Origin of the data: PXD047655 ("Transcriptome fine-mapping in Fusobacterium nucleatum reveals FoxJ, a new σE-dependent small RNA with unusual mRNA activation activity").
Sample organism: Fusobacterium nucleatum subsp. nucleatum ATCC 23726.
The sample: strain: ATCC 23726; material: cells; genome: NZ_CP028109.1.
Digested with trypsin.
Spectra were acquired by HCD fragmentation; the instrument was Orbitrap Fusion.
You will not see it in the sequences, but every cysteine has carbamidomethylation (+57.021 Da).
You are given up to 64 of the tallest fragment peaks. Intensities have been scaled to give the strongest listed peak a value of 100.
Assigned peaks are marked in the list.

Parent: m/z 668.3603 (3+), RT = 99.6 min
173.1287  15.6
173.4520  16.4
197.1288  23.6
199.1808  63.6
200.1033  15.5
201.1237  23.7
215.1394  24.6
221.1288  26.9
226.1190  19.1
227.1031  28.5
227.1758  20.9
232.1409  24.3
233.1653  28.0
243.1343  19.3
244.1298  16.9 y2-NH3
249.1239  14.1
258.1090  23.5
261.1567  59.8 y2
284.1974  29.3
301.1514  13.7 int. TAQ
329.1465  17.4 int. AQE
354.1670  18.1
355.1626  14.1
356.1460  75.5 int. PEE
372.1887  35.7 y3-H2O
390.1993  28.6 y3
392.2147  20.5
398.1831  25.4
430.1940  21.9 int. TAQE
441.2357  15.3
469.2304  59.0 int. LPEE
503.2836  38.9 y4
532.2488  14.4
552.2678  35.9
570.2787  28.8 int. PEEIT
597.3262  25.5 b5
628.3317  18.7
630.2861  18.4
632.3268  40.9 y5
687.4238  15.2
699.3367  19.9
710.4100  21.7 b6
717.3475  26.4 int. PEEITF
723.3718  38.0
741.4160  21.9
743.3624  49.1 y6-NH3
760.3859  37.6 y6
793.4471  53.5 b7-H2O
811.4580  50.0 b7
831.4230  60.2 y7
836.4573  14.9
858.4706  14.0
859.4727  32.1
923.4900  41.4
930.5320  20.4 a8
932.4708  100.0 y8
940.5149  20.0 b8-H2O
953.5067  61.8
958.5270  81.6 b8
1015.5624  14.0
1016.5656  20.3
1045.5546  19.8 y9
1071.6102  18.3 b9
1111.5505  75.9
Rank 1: KLPEEITFITAQELENK 99%
Modifications: none | Formula: C90H147N21O30 | Precursor mass error: -1.6 ppm | Intensity explained: 51% | Bonds covered: 11 of 16 | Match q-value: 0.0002 | From protein: Aspartate--ammonia ligase (asnA, P58824) | Residues: 162-178 | Precursor neutral mass: 2002.059 Da | Residues whose order the peaks leave open: K1-E5, N16-K17